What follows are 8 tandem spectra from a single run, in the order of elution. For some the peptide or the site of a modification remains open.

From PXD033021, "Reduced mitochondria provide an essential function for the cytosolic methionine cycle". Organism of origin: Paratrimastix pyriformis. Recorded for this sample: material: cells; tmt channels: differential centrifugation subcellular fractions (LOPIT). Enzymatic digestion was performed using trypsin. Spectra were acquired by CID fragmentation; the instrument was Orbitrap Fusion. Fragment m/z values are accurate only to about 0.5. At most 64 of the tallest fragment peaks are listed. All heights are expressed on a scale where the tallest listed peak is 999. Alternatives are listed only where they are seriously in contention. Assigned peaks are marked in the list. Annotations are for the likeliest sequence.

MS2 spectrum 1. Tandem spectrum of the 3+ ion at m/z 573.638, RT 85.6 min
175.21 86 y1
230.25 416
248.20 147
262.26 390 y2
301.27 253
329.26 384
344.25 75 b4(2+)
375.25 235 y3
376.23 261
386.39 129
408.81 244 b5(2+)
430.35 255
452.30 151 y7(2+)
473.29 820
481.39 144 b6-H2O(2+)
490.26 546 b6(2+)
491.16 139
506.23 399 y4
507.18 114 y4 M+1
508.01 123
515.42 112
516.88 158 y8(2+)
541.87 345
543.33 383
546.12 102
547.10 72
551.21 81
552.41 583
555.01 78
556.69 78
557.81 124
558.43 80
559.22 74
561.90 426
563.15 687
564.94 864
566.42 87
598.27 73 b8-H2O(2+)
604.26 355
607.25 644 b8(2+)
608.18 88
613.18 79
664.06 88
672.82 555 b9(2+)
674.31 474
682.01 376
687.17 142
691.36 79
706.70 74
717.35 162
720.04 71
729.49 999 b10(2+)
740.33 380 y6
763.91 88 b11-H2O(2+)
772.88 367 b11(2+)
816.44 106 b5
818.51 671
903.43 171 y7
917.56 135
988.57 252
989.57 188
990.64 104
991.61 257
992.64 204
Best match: K(+229.16)SEIEYYAMLSR
Match confidence: moderate, 65%
Alternative assignments: (+229.16)-KSEIEYYAMLSR - very weak, 20%

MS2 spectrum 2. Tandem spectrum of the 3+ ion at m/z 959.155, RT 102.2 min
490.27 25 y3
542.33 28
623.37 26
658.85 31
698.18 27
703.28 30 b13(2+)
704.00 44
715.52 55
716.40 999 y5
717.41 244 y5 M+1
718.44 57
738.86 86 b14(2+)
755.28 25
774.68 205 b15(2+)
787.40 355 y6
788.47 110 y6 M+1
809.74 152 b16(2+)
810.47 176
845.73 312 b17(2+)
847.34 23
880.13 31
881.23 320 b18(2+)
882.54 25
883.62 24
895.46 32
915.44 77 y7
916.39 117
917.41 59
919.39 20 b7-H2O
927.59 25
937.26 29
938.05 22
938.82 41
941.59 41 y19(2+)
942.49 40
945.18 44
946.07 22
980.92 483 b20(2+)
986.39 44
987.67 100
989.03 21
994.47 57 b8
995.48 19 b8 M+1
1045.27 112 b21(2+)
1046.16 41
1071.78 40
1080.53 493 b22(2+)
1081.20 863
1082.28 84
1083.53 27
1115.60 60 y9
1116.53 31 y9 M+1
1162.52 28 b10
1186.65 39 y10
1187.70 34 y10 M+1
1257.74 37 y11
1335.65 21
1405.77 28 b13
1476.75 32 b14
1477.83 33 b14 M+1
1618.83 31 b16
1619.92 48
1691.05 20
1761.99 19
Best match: (+229.16)-EYSAEAGGPATAAAAAAAQ(+0.98)AQAPEGGK(+229.16)
Match confidence: moderate, 70%
Alternative assignments: (+229.16)-EYSAEAGGPATAAAAAAAQAQ(+0.98)APEGGK(+229.16) - very weak, 25%

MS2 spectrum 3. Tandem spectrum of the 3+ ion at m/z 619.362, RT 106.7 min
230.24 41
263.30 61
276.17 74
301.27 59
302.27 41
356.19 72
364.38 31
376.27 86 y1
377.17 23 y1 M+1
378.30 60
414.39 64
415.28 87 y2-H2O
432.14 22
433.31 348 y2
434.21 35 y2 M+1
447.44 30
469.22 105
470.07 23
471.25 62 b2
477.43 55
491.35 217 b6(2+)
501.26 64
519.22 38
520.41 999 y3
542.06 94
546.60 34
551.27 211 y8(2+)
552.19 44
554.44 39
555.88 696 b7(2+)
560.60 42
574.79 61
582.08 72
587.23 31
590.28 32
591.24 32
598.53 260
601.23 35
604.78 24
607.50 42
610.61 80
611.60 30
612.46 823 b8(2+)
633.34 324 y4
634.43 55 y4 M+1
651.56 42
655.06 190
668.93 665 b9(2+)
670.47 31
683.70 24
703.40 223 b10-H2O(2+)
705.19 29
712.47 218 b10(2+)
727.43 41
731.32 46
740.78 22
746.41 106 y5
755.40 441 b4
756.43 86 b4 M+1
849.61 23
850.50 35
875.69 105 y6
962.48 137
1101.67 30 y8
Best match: (+229.16)-QLFHPEQ(+0.98)LISGK(+229.16)
Match confidence: very strong, 98%
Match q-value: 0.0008

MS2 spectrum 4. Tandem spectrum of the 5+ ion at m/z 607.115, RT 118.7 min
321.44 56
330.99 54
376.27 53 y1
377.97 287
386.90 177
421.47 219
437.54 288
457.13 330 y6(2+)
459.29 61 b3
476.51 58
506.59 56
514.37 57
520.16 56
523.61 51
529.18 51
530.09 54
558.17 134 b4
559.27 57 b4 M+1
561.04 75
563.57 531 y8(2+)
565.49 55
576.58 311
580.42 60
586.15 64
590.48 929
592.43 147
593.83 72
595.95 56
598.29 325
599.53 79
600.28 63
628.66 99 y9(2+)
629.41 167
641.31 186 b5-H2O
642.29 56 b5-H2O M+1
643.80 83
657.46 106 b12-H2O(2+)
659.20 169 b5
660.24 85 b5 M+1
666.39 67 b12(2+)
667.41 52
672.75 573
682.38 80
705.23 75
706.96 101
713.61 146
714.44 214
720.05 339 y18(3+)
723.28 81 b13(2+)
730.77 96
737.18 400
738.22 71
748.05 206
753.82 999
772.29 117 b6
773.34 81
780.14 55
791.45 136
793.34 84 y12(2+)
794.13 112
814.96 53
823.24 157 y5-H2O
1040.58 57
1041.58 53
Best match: (+229.16)-GGDVTITNDGATILESMNVAHPC(+57.02)AK(+229.16) selected as M+2
Match confidence: moderate, 65%
Alternative assignments: (+229.16)-GGDVTITNDGATILESMN(+0.98)VAHPC(+57.02)AK(+229.16) selected as M+1 - very weak, 25%; (+229.16)-GGDVTITN(+0.98)DGATILESMNVAHPC(+57.02)AK(+229.16) selected as M+1 - very weak, 5%

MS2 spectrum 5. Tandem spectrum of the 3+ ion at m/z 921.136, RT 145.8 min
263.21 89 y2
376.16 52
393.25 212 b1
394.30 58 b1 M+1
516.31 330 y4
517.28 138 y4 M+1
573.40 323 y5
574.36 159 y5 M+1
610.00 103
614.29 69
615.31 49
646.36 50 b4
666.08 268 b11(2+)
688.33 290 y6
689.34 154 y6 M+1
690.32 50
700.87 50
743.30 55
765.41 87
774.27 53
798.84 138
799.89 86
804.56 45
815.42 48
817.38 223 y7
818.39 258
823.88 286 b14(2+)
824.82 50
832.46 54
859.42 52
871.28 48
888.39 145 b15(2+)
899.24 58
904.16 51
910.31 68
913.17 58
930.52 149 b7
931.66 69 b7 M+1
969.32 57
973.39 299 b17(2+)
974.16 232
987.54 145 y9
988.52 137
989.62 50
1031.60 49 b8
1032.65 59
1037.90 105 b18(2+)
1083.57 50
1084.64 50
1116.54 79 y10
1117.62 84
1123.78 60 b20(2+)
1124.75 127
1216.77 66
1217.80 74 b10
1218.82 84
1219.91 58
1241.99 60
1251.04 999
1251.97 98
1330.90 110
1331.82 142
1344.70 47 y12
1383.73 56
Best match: (+229.16)-YPGVANVTGEISEVEAVEDGPRPF
Match confidence: very strong, 99%
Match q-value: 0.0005

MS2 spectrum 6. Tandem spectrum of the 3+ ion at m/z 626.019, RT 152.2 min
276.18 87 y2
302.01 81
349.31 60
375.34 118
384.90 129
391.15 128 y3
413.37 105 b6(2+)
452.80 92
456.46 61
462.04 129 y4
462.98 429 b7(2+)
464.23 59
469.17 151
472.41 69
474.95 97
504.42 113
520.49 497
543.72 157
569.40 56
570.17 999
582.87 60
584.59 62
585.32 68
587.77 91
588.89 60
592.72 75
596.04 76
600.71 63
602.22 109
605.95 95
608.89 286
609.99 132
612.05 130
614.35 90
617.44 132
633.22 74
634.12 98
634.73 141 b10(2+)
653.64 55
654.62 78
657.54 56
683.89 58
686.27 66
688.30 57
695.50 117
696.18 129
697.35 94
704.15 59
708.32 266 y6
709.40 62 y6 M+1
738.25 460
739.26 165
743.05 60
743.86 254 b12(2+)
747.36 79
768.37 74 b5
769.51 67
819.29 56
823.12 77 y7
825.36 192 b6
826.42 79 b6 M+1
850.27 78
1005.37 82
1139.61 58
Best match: (+229.16)-LLQLAGVEDVFAN(+0.98)TR
Match confidence: moderate, 80%

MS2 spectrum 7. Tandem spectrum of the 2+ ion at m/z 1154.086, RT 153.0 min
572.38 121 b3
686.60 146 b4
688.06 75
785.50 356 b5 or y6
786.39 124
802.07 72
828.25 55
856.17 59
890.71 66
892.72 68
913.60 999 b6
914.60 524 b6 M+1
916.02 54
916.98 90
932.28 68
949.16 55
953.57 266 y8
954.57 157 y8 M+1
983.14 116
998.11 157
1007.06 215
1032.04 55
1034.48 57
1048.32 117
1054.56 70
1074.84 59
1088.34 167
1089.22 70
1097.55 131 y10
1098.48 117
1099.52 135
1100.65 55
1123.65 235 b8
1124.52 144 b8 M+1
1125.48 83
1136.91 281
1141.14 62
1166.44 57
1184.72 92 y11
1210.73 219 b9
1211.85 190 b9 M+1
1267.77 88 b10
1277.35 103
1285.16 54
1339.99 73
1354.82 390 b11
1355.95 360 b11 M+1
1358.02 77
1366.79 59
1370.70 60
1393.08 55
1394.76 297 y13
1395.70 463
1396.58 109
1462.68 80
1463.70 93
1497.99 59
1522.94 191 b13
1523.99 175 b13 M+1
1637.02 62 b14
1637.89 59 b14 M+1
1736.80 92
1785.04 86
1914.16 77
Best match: (+229.16)-WGVNVQPLSGSPANFEVYN
Match confidence: very strong, 99%
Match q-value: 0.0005

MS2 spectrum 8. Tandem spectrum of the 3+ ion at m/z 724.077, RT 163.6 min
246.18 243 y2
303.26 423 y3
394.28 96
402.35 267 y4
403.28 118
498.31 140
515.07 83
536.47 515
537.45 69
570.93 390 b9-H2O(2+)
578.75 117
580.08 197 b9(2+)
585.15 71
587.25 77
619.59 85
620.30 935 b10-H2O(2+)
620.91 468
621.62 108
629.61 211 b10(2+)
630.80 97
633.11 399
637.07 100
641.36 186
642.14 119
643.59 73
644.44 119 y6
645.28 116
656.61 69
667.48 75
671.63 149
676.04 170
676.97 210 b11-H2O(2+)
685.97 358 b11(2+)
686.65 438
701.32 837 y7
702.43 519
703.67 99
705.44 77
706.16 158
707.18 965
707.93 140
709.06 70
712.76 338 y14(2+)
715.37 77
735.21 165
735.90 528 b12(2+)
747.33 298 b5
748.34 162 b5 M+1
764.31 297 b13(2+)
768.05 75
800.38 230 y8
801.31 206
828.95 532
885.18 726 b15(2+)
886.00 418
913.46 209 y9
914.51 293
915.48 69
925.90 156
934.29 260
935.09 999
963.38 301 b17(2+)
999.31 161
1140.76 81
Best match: (+229.16)-M(+15.99)Q(+0.98)AVAPNLSVLVGELVGAR
Match confidence: moderate, 80%
Alternative assignments: (+229.16)-M(+15.99)QAVAPN(+0.98)LSVLVGELVGAR - very weak, 15%